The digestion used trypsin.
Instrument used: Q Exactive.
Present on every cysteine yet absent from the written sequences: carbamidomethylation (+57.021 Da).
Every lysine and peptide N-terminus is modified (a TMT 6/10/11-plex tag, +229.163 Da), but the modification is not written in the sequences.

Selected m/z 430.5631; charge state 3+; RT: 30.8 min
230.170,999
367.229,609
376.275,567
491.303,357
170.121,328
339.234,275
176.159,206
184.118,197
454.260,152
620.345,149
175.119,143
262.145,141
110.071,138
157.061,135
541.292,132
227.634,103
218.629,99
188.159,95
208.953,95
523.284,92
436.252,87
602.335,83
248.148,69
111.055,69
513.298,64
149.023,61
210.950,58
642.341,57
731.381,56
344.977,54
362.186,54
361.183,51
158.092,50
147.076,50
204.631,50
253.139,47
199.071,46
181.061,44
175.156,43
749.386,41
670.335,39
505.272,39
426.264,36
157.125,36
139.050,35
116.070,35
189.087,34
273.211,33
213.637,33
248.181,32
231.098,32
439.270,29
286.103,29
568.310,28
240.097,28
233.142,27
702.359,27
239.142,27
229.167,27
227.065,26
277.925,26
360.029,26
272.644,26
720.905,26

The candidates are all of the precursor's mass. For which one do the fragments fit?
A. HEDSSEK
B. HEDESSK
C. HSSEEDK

Candidate C, HSSEEDK. Matched b and y ions: 3 for A, 3 for B and 10 for C.

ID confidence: 99%
Fragment assignments:
y1 376.275
y2 491.303
y3 620.345
y4 749.386
b1 367.229
b1++ 184.118
b2 454.260
b2++ 227.634
b3 541.292
b4 670.335
y3-H2O 602.335
y4-H2O 731.381
b2-H2O 436.252
b2-H2O++ 218.629
b3-H2O 523.284
b3-H2O++ 262.145
a1 339.234
a2 426.264
a3 513.298
a4 642.341
immonium H 110.071
tag ion 230.170